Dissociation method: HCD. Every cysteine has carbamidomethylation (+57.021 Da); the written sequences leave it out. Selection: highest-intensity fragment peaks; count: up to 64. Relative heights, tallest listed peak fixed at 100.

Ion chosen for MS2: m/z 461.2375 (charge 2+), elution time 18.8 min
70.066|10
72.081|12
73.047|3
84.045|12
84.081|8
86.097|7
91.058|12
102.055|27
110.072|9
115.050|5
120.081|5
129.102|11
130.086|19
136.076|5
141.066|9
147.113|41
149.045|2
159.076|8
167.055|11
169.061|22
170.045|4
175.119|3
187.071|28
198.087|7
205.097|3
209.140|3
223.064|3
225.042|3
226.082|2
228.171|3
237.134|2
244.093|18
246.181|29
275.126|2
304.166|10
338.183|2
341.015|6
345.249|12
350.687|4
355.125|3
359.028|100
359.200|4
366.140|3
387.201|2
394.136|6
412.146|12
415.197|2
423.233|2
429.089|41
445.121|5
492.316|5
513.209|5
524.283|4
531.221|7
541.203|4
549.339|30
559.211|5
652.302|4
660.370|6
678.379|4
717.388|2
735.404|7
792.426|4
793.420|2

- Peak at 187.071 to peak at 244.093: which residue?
  The step is 57.022; glycine (G) has residue mass 57.021 and matches it.

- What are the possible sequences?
  EGGEGFVVK
How sure: high, 99%

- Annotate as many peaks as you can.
  m/z 147.11: y1
m/z 246.18: y2
m/z 345.25: y3
m/z 492.32: y4
m/z 549.34: y5
m/z 678.38: y6
m/z 735.40: y7
m/z 792.43: y8
m/z 187.07: b2
m/z 244.09: b3
m/z 129.10: y1-18
m/z 130.09: y1-17
m/z 228.17: y2-18
m/z 660.37: y6-18
m/z 717.39: y7-18
m/z 359.20: y7-18^2+
m/z 169.06: b2-18
m/z 226.08: b3-18
m/z 355.13: b4-18
m/z 412.15: b5-18
m/z 559.21: b6-18
m/z 102.06: a1
m/z 159.08: a2
m/z 115.05: GG internal
m/z 205.10: GF internal
m/z 304.17: GFV internal
m/z 72.08: imm. V
m/z 84.05: imm. E-18
m/z 84.08: imm. K-17
m/z 120.08: imm. F

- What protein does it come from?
  Heterogeneous nuclear ribonucleoprotein H (HNRNPH1, P31943), residues 6 to 14 (other genes whose proteins hold it: 1).

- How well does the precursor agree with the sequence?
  +0.1 ppm, based on a calculated m/z of 461.2374.

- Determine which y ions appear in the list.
  y1, y2, y3, y4, y5, y6, y7 and y8.

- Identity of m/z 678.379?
  What appears at m/z 678.379 is y6, namely the last 6 residues (EGFVVK), charge 1+.